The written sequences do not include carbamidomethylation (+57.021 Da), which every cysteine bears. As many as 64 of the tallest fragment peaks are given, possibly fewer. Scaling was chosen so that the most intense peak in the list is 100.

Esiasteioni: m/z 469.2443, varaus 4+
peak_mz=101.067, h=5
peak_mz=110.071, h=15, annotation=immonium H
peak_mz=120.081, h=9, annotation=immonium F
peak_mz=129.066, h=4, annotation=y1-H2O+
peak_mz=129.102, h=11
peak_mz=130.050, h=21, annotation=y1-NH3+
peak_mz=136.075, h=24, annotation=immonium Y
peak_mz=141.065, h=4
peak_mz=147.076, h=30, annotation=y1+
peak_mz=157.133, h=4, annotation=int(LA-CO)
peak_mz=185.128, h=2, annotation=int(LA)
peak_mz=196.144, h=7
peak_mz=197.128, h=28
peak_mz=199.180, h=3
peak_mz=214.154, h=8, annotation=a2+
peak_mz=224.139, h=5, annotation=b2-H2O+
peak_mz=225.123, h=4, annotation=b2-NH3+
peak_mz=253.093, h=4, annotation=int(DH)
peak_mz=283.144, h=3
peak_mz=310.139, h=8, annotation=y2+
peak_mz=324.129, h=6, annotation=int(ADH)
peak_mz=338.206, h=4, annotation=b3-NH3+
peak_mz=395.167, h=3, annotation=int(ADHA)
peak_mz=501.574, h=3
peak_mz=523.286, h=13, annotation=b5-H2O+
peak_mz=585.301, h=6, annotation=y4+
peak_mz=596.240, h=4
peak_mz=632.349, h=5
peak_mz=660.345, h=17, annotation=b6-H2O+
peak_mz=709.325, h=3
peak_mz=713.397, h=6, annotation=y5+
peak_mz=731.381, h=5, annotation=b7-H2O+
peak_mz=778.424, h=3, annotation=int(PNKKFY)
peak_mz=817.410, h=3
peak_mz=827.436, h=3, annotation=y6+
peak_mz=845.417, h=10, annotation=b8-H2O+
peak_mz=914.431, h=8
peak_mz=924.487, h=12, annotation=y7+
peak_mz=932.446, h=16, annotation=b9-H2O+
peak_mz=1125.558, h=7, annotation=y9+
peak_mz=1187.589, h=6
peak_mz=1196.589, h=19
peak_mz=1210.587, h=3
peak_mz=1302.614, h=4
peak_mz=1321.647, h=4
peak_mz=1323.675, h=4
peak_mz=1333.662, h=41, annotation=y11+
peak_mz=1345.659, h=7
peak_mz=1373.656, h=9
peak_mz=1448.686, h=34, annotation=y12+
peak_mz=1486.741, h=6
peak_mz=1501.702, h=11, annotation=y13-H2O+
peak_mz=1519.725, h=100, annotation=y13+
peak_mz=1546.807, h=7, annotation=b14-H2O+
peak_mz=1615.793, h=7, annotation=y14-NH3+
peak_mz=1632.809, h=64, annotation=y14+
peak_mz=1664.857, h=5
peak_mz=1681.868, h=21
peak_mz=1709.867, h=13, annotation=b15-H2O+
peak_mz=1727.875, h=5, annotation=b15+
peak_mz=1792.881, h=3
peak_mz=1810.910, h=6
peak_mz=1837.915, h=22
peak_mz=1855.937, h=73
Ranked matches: {"QLLADHANSPNKKFYQ": "99%"}
Protein match: Trifunctional enzyme subunit alpha, mitochondrial (HADHA, P40939) | Species: Homo sapiens | Residues the ladder does not order: Q1-L2, H6-A7, N8-S9, K13-F14

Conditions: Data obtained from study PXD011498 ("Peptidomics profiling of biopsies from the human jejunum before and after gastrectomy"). Biological source: Homo sapiens. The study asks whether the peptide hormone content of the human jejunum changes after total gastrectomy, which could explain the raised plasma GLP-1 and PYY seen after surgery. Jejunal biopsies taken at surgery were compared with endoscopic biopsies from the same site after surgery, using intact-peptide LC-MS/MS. Sample details: material: jejunum biopsy tissue; extract: peptides, guanidine HCl homogenate, acetonitrile precipitation, HLB solid phase extraction, reduced and alkylated. The experiment did not involve protease digestion of the sample. Spectrometer: Q Exactive.